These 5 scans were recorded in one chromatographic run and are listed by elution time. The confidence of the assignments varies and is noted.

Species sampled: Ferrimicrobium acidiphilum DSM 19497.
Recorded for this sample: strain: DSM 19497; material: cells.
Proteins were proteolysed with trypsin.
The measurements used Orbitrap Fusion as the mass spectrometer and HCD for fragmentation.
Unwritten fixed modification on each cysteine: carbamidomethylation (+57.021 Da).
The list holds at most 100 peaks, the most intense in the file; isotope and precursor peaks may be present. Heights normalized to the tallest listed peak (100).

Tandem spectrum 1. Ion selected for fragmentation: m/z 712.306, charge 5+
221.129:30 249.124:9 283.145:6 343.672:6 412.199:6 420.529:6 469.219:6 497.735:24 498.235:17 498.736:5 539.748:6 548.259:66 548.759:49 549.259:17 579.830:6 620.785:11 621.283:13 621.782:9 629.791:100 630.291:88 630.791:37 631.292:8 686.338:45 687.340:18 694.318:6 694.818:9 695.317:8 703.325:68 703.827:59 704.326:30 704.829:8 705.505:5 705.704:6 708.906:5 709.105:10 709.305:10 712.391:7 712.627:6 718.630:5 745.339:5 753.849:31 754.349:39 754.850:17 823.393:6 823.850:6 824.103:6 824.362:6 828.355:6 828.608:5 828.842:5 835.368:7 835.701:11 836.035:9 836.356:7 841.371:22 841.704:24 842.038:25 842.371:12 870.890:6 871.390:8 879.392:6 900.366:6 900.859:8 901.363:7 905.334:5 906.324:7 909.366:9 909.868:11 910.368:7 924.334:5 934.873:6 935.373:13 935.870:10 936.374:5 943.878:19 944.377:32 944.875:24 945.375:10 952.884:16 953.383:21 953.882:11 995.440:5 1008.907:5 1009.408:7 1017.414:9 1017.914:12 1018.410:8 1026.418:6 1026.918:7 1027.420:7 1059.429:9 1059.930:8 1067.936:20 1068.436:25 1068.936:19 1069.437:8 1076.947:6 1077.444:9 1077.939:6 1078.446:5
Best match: unassigned

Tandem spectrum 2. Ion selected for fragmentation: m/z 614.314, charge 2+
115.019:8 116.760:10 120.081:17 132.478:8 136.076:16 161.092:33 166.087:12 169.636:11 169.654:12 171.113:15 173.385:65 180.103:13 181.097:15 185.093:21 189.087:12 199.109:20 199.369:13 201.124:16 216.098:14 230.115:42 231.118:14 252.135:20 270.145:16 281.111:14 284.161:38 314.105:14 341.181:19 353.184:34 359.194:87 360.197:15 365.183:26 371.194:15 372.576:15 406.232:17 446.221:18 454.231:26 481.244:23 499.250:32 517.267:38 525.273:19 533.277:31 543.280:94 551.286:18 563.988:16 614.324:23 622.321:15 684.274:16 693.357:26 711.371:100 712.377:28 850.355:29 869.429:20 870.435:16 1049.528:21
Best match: no peptide assigned

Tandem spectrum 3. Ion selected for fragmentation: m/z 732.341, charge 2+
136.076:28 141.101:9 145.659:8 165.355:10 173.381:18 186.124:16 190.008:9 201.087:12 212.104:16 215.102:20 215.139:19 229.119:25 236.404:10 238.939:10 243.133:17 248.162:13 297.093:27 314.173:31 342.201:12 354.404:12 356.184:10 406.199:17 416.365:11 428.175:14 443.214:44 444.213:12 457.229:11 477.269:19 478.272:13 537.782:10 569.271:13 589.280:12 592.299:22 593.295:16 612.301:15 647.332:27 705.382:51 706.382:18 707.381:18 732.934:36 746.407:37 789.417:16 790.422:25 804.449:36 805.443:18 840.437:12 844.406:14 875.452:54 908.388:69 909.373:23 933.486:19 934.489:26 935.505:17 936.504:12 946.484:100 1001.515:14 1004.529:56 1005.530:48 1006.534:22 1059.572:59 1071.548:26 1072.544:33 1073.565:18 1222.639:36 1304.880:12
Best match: not identified
Some peaks fit a peptide that may have been co-isolated: ELYLAEVTEELR, 2+, precursor 732.88. Ions: b2+ 243.13, b3+ 406.20, y5+ 647.33, y6+ 746.41, y7+ 875.45, y8+ 946.48, y9+ 1059.57, y10+ 1222.64

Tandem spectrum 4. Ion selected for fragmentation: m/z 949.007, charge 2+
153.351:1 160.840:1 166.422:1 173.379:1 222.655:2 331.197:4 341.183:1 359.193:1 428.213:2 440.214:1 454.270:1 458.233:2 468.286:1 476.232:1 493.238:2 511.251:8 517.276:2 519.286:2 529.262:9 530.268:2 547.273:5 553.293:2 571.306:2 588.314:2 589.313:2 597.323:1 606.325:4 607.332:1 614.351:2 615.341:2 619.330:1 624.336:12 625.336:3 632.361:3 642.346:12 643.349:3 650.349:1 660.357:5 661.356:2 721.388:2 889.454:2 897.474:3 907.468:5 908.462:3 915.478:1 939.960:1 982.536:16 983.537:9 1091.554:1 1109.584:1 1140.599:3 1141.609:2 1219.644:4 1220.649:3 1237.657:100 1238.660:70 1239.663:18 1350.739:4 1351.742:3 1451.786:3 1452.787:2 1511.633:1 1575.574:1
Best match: no reliable match

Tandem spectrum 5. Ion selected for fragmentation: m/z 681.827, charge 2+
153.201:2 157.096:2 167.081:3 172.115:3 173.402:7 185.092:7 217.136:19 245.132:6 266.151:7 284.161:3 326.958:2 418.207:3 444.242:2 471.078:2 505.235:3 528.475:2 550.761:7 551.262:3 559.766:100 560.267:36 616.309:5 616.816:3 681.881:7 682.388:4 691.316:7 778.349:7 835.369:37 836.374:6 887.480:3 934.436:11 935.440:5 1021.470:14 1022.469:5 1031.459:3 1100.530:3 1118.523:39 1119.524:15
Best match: FDPIVCVNENR (confidence 40%); else anything else (confidence 60%)
Ions assigned:
- y3+, 418.21
- y9+, 1100.53